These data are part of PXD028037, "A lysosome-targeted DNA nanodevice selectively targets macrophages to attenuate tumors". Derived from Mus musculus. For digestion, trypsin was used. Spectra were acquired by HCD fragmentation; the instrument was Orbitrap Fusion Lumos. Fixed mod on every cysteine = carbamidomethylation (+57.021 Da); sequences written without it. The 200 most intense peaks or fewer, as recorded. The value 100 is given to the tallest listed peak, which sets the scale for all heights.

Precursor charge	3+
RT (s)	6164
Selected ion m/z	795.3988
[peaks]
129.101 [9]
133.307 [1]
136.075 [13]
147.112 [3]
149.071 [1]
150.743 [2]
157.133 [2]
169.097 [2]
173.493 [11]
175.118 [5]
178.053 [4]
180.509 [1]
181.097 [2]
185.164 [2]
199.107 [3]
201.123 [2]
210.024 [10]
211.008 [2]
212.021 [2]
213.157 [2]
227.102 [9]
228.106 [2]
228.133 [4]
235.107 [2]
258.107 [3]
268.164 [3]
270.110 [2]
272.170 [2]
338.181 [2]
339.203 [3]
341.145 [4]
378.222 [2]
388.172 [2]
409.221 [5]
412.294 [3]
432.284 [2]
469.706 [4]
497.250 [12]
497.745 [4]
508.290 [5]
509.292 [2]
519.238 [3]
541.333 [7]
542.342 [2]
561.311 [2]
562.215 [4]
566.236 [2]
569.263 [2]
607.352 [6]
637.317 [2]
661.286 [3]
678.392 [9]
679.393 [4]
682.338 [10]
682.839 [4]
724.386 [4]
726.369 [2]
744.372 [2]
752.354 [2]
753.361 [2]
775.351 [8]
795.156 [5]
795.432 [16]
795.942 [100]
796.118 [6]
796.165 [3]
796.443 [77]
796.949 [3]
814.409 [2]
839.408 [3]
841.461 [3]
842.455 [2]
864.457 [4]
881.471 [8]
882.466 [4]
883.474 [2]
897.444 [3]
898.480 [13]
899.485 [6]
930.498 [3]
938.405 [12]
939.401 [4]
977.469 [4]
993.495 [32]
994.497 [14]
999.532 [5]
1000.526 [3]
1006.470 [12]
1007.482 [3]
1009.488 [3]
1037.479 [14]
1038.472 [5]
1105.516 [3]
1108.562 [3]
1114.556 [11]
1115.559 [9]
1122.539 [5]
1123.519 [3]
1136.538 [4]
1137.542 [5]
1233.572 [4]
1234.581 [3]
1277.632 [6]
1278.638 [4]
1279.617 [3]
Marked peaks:
136.075 → Imm-Y
157.133 → a(2)
175.118 → y(1)
338.181 → y(2)
341.145 → internal PEN
409.221 → y(3)
412.294 → b(4)
508.290 → y(4)
509.292 → y(4) iso1
541.333 → b(5)
542.342 → b(5) iso1
607.352 → y(5)
678.392 → y(6)
679.393 → y(6) iso1
752.354 → y(13)++
841.461 → y(7)
864.457 → b(8)-NH3
881.471 → b(8)
898.480 → y(8)
899.485 → y(8) iso1
999.532 → y(9)
1105.516 → b(20)++
1114.556 → y(10)
1115.559 → y(10) iso1
1277.632 → y(11)
1278.638 → y(11) iso1
Suggested sequence: ALKVEPENPEYN[Deamidated]TGYAVVAYR
Estimated probability: 99%
Modifications: deamidation on N12
Precursor error: +2.1 ppm
Matched intensity: 21%
Backbone bonds with an ion: 14 of 20
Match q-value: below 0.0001
Species: Mus musculus
Residues the ladder does not order: A1-V4, P6-N8, P9-E10